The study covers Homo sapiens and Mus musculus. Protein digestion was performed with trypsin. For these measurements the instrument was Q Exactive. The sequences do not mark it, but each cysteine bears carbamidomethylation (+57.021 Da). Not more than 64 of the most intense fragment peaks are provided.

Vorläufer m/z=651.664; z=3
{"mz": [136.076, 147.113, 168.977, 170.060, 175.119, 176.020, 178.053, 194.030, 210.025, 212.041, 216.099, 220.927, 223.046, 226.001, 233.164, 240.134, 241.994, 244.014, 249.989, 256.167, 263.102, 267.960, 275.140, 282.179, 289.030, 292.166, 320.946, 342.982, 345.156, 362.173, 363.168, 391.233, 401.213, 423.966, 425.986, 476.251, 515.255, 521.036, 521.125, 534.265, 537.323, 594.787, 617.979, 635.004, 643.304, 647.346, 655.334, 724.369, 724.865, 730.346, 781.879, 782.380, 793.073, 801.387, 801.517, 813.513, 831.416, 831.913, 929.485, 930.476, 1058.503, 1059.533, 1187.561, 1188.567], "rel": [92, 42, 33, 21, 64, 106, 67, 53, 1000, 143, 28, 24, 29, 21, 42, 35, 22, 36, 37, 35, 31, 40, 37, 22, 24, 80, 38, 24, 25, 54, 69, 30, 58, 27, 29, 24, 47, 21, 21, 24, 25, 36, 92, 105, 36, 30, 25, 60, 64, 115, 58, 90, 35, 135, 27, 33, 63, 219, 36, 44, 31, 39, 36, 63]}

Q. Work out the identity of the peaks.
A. 175.119: y1 +R, 401.213: y3 +PE, 515.255: y4 +N, 643.304: y5 +Q, 730.346: y6 +S, 801.387: y7 +A, 929.485: y8 +K, 1058.503: y9 +E, 1187.561: y10 +E, 724.369: y12^2+ +FI, 781.879: y13^2+ +D, 831.416: y14^2+ +V, 292.166: b2 +YK, 391.233: b3 +V, 275.140: b2-NH3, 362.173: internal VDF, 136.076: Imm-Y, 724.865: y12^2+ 13C, 782.380: y13^2+ 13C

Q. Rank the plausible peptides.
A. YKVDFIEEKASQNPER, almost certain

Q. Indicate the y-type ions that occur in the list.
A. y1, y3, y4, y5, y6, y7, y8, y9, y10, y12, y13 and y14.